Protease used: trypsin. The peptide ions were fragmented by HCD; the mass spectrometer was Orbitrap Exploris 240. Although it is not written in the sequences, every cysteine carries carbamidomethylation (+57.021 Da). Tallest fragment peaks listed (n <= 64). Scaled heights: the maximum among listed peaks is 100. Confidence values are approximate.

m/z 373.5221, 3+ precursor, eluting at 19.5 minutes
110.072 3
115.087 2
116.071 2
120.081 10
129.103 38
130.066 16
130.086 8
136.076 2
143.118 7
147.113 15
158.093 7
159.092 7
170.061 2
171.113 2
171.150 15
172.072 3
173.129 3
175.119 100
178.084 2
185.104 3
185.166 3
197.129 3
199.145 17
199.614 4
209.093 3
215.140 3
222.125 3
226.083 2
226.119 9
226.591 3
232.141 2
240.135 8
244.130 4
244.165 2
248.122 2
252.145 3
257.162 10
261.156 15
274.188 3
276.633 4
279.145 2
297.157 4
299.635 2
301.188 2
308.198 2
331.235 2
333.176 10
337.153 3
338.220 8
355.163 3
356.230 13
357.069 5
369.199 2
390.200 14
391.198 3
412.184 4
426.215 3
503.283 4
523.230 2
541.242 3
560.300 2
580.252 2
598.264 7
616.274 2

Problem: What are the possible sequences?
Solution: EKWDGLENK
Probability correct: 99%

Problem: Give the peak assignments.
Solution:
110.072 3 none
115.087 2 none
116.071 2 none
120.081 10 none
129.103 38 y1-18
130.066 16 none
130.086 8 y1-17
136.076 2 none
143.118 7 none
147.113 15 y1
158.093 7 none
159.092 7 W immonium
170.061 2 none
171.113 2 none
171.150 15 none
172.072 3 none
173.129 3 none
175.119 100 none
178.084 2 none
185.104 3 none
185.166 3 none
197.129 3 none
199.145 17 none
199.614 4 none
209.093 3 none
215.140 3 none
222.125 3 none
226.083 2 none
226.119 9 none
226.591 3 none
232.141 2 none
240.135 8 b2-18
244.130 4 y2-17
244.165 2 none
248.122 2 none
252.145 3 y4^2
257.162 10 none
261.156 15 y2
274.188 3 none
276.633 4 none
279.145 2 none
297.157 4 none
299.635 2 b5-18^2
301.188 2 none
308.198 2 none
331.235 2 none
333.176 10 none
337.153 3 none
338.220 8 none
355.163 3 none
356.230 13 none
357.069 5 none
369.199 2 none
390.200 14 y3
391.198 3 none
412.184 4 none
426.215 3 b3-18
503.283 4 y4
523.230 2 none
541.242 3 b4-18
560.300 2 y5
580.252 2 none
598.264 7 b5-18
616.274 2 b5

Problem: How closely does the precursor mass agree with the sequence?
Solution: Against the calculated m/z of 373.5207, the error is +3.6 ppm.